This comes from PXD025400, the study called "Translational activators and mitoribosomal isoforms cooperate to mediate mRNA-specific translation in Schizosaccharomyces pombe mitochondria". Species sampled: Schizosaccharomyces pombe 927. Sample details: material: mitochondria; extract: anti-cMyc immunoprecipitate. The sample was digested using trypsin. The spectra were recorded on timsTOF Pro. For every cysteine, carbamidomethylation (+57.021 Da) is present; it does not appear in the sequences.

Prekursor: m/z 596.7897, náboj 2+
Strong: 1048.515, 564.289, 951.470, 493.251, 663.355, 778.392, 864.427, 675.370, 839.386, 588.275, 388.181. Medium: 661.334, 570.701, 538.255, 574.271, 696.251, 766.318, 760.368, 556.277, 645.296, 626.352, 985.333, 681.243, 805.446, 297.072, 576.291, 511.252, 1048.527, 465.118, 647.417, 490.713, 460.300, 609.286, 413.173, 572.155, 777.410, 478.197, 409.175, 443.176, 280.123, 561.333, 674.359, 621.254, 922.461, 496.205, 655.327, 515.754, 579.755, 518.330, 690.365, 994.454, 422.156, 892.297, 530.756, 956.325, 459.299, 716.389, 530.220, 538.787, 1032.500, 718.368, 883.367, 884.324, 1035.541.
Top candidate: GSPSSNVAFGNR, confident, 99%
PTMs: none
Formula: C49H77N17O18
Theoretical neutral mass: 1191.5632 Da
Precursor mass error: +1.3 ppm
Bond coverage: 6 of 11
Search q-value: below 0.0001
Source protein: Decaprenyl-diphosphate synthase subunit 1 (dps1, O43091)
Location: 148-159
Organism: Schizosaccharomyces pombe
Order not fixed by the main ion series: G1-S2, S5-N6, F9-R12
Peaks accounted for: 493.251 y4, 564.289 y5, 663.355 y6, 864.427 y8, 951.470 y9, 1048.515 y10, 530.220 b6, 760.368 y7-NH3, 515.754 y10-H2O²⁺, 588.275 precursor-NH3²⁺, 388.181 int. SSNV